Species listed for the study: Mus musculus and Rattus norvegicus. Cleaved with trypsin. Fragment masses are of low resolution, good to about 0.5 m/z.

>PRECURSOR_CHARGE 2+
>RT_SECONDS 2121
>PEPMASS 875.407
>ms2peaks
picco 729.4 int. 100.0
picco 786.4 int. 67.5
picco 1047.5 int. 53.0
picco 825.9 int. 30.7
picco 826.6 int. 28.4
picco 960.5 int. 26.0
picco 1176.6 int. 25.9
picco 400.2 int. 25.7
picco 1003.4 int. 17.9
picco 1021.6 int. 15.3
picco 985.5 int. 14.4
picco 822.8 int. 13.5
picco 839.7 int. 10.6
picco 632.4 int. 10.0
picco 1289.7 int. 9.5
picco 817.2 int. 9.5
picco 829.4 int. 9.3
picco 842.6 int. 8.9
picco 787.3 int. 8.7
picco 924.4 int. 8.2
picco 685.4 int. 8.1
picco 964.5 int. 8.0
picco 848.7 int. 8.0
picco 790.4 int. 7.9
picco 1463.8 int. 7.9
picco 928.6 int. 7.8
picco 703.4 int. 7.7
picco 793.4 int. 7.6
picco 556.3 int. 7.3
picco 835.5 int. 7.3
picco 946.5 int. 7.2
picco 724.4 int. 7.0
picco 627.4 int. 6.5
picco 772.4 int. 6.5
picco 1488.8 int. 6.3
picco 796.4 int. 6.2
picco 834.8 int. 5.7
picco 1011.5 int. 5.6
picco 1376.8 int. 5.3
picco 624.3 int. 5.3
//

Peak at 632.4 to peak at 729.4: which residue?
The gap is 97.0, which matches proline (P), residue mass 97.1.

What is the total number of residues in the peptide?
It has 17 residues.

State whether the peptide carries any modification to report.
Yes, namely carbamidomethylation on C14.

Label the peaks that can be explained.
632.4  y5
729.4  y6 +P
786.4  y7 +G
960.5  y9 +SS
1047.5  y10 +S
1176.6  y11 +E
1289.7  y12 +L
1376.8  y13 +S
1463.8  y14 +S
796.4  y15 2+ +Q
703.4  b7
790.4  b8 +S
964.5  b10 +SS
1021.6  b11 +G
1488.8  b15
822.8  b16 2+ +R
556.3  b6-H2O
685.4  b7-H2O
772.4  b8-H2O
946.5  b10-H2O
1003.4  b11-H2O
787.3  y7 iso1

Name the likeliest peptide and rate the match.
1. ASQSSLESSSGPPC[Carbamidomethyl]IRS - 99%

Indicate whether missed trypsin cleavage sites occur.
Uncut after R16; total 1.

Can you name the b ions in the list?
b7, b8, b10, b11, b15 and b16.